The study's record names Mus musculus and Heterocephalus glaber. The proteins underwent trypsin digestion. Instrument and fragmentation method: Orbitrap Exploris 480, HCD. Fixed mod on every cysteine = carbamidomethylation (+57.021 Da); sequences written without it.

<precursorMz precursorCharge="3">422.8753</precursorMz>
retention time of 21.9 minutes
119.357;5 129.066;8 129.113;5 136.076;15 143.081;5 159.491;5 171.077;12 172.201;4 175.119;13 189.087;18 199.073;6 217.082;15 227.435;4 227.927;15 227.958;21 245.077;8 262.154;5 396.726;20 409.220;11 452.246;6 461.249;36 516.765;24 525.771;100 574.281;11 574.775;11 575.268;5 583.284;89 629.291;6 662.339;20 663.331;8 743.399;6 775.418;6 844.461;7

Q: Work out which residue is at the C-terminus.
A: R, that is, arginine.

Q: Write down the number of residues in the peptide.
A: Peptide length = 10 residues.

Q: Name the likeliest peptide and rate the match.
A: TDEEINRFSR
Reliability: 99%

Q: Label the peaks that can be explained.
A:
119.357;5[unassigned] 129.066;8[unassigned] 129.113;5[imm(R)] 136.076;15[unassigned] 143.081;5[unassigned] 159.491;5[unassigned] 171.077;12[unassigned] 172.201;4[unassigned] 175.119;13[y_1] 189.087;18[a_2] 199.073;6[b_2-H2O] 217.082;15[b_2] 227.435;4[unassigned] 227.927;15[unassigned] 227.958;21[unassigned] 245.077;8[internal DE] 262.154;5[y_2] 396.726;20[y_6^2] 409.220;11[y_3] 452.246;6[y_7-H2O^2] 461.249;36[y_7^2] 516.765;24[y_8-H2O^2] 525.771;100[y_8^2] 574.281;11[y_9-H2O^2] 574.775;11[y_9-NH3^2] 575.268;5[unassigned] 583.284;89[y_9^2] 629.291;6[unassigned] 662.339;20[y_5-NH3] 663.331;8[unassigned] 743.399;6[unassigned] 775.418;6[y_6-NH3] 844.461;7[unassigned]

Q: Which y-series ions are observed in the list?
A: y1, y2, y3, y6, y7, y8 and y9.

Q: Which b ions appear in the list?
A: b2.

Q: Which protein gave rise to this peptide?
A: C-1-tetrahydrofolate synthase, cytoplasmic (Mthfd1, A0AAX6QQE2, Heterocephalus glaber), residues 537 to 546; it is shared, with other genes numbering 1.